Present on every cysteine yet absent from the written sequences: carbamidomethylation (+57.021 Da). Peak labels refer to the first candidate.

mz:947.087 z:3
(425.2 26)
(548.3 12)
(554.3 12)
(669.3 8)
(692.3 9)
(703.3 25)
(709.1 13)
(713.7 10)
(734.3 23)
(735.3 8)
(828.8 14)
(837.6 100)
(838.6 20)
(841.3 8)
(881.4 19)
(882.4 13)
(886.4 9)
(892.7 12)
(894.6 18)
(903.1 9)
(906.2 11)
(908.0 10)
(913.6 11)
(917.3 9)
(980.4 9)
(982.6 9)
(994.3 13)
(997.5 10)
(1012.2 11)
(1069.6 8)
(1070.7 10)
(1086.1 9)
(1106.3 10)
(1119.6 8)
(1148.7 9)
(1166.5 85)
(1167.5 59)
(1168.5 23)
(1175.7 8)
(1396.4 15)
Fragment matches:
548.3,y5
692.3,b5
734.3,y6
735.3,y6 iso1
837.6,b13++
881.4,y7
882.4,y7 iso1
980.4,b16++
982.6,y8
1069.6,y9
1166.5,y10
1167.5,y10 iso1
Interpretation: DEYKRMYEESINDPSTFWGNMAR, highly likely
Elemental formula: C123H179N33O41S2
Share of listed intensity explained: 50%
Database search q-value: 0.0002
Protein match: Probable acetyl-coenzyme A synthetase (SPCC191.02c, P78773)
Protein positions: 33-55

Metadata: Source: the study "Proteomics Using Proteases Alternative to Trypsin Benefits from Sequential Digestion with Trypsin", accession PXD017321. The sample was prepared from Schizosaccharomyces pombe OY26. Experimental condition: strain: oy26; material: whole cell lysate; extract: in-gel digest with AspN. The peptides come from proteins digested with Asp-N. The spectra come from LTQ Orbitrap Elite, and fragmentation was by CID. Fragment tolerance: 0.5 m/z.